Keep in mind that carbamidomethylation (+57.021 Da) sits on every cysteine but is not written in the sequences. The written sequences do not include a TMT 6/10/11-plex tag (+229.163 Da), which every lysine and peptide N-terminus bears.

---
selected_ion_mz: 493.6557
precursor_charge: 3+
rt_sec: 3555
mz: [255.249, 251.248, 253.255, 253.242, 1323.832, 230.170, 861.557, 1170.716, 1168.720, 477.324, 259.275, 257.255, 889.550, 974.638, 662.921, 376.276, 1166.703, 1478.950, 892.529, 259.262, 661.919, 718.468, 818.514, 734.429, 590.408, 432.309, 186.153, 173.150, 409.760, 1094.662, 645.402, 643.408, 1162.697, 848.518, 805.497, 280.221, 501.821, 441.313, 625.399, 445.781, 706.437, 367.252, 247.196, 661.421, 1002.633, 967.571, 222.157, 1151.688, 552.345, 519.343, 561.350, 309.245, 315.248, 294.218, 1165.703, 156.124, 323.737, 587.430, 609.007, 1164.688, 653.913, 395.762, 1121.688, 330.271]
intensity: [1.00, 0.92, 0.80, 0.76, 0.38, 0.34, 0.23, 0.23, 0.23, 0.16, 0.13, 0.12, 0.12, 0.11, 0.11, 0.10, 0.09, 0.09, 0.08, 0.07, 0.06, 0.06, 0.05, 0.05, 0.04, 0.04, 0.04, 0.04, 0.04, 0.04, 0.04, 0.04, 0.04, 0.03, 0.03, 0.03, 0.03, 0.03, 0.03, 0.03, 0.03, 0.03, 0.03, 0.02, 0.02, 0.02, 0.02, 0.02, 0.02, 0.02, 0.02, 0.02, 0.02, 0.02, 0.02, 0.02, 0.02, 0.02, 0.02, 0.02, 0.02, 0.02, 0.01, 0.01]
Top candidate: KSSQLTK [45%]; alternatively KSSQITK [45%]
These differ only by I and L, which have the same mass.
Peaks accounted for under the best match: 376.276 (y1), 477.324 (y2), 590.408 (y3), 718.468 (y4), 805.497 (y5), 892.529 (y6), 587.430 (b1), 294.218 (b1²⁺), 889.550 (b4), 1002.633 (b5), 501.821 (b5²⁺), 552.345 (b6²⁺), 861.557 (a4), 974.638 (a5), 1478.950 (prec), 230.170 (tag ion)

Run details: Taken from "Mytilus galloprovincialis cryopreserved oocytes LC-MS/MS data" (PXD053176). Source organism: Mytilus galloprovincialis. Experimental condition: material: oocytes; multiplexed conditions: seawater control, DMSO 1.5 M, ethylene glycol 1.5 M, each cryoprotectant with flash freezing or monitored slow freezing; fraction: 7. The protease here was trypsin. Run on LTQ Orbitrap Elite.